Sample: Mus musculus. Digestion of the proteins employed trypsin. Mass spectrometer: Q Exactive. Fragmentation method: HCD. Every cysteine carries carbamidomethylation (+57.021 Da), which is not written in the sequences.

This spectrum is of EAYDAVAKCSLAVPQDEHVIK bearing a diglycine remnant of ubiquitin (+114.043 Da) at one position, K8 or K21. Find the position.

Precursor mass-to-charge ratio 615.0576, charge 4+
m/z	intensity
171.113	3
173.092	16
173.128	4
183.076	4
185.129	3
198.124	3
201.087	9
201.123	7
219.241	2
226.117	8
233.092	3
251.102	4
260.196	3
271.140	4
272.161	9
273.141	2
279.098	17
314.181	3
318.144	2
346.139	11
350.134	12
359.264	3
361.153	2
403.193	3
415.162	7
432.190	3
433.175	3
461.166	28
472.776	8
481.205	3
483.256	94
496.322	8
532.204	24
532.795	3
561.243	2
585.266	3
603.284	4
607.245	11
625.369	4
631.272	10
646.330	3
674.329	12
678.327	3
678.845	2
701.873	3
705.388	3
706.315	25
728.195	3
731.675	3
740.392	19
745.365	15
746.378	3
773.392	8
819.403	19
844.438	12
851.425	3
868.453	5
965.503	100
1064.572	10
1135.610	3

The site turns out to be K8: EAYDAVAK(+114.04)CSLAVPQDEHVIK. Looking at y(8)^2 at 483.256, y(6) at 740.392 and y(8) at 965.503, the match is with K8, not with K21.

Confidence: 0.99
Annotated peaks: 260.196 -> y(2) | 359.264 -> y(3) | 496.322 -> y(4) | 625.369 -> y(5) | 740.392 -> y(6) | 868.453 -> y(7) | 965.503 -> y(8) | 483.256 -> y(8)^2 | 1064.572 -> y(9) | 532.795 -> y(9)^2 | 1135.610 -> y(10) | 201.087 -> b(2) | 851.425 -> y(7)-17 | 183.076 -> b(2)-18 | 346.139 -> b(3)-18 | 461.166 -> b(4)-18 | 532.204 -> b(5)-18 | 631.272 -> b(6)-18 | 173.092 -> a(2) | 171.113 -> AV internal | 173.128 -> SL-28 internal | 185.129 -> LA internal | 198.124 -> PQ-28 internal | 201.123 -> SL internal | 226.117 -> PQ internal | 251.102 -> YD-28 internal | 272.161 -> SLA internal | 279.098 -> YD internal | 314.181 -> AK(+114.04) internal | 350.134 -> AYD internal | 361.153 -> CSL internal | 432.190 -> CSLA internal | 481.205 -> DEHV internal | 561.243 -> AK(+114.04)CS internal | 607.245 -> PQDEH internal | 706.315 -> PQDEHV internal